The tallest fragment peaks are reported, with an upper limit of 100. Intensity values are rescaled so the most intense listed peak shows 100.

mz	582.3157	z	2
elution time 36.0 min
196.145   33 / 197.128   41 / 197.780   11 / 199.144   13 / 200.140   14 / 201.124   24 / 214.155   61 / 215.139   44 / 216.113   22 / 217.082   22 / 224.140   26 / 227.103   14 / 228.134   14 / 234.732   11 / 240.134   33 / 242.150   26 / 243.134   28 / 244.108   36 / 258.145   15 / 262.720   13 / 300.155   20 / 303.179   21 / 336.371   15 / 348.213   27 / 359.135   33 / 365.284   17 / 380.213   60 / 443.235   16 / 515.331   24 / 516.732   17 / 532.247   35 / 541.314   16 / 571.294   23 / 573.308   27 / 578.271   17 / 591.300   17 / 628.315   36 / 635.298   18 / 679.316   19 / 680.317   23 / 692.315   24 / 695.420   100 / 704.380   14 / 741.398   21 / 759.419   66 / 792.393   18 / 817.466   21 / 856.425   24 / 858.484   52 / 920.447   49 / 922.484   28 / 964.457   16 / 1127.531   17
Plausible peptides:
- QIYPM[Oxidation]LVQR 98%
Chemical formula: C52H86N14O14S | Theoretical neutral mass: 1162.6169 Da | Mass error: -0.0 ppm | Share of listed intensity explained: 36% | Bonds covered: 4 of 8 | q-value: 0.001 | Protein's organism: Chlorobaculum tepidum | Measured neutral mass: 1162.617 Da | Order taken from the database: Q1-I2, P4-M5, L6-V7, Q8-R9
Peak assignments:
  695.420 y6-64
  759.419 y6
  214.155 a2
  380.213 y6^2+
  858.484 y7-64
  922.484 y7
  348.213 y6-64^2+
  573.308 p-18^2+
  242.150 b2
  224.140 b2-18
  515.331 y4
  303.179 y2

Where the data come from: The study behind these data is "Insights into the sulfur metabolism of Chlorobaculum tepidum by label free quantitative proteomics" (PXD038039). Organism(s): Chlorobaculum tepidum TLS. Sample conditions: material: extracellular sulfur globules; time: 40 hours post incubation. The protein sample was treated with trypsin for digestion. How were the ions fragmented? By HCD.